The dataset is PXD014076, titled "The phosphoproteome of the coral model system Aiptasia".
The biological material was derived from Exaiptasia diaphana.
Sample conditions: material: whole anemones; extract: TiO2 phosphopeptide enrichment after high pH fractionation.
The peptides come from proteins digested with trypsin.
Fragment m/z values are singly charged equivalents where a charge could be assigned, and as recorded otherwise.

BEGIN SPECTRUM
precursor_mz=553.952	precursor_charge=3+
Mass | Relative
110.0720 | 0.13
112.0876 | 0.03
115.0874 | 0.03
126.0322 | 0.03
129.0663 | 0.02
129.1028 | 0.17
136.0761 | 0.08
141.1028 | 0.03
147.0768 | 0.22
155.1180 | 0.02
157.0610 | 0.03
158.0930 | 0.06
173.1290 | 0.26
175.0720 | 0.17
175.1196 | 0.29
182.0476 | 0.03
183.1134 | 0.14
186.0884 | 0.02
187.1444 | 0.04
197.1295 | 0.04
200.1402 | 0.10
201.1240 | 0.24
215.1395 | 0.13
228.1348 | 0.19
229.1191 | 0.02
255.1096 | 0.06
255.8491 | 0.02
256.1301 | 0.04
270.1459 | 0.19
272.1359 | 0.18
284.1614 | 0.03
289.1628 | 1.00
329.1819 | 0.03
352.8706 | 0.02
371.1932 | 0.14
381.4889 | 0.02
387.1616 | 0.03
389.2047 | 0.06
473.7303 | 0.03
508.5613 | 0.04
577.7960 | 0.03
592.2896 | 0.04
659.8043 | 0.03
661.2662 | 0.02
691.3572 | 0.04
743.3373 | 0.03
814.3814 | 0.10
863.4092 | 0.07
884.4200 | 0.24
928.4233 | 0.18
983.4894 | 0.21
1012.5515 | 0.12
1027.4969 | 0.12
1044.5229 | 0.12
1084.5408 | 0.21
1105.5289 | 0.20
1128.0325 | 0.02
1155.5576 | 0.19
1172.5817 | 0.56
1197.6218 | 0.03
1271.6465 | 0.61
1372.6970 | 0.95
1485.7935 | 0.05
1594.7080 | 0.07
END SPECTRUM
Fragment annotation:
- y1, 175.1196
- y2, 289.1628
- y9, 1044.5229
- y10, 1172.5817
- y11, 1271.6465
- y12, 1372.6970
- y13, 1485.7935
- b2, 175.0720
- b4, 389.2047
- y1-17, 158.0930
- y2-17, 272.1359
- y3-17, 387.1616
- y7-17, 814.3814
- y8-17, 928.4233
- y9-17, 1027.4969
- y10-17, 1155.5576
- b2-18, 157.0610
- b3-18, 270.1459
- b4-18, 371.1932
- a2, 147.0768
- int. SL-28, 173.1290
- int. SL-18, 183.1134
- int. NA, 186.0884
- int. LT-28, 187.1444
- int. LT-18, 197.1295
- int. VQ-28, 200.1402
- int. SL, 201.1240
- int. LT, 215.1395
- int. VQ, 228.1348
- int. TVQ, 329.1819
- imm R-17, 112.0876
First choice: SSLTVQVNAAERDNR
P(correct): 0.99
Elemental formula: C66H114N24O26
Share of listed intensity explained: 75%
Bonds covered: 7 of 14
Protein match: Rootletin-like coiled-coil domain-containing protein (A0A913X998)
Location: 920-934
Species: Exaiptasia diaphana
Order not shown by the fragments: V7-D13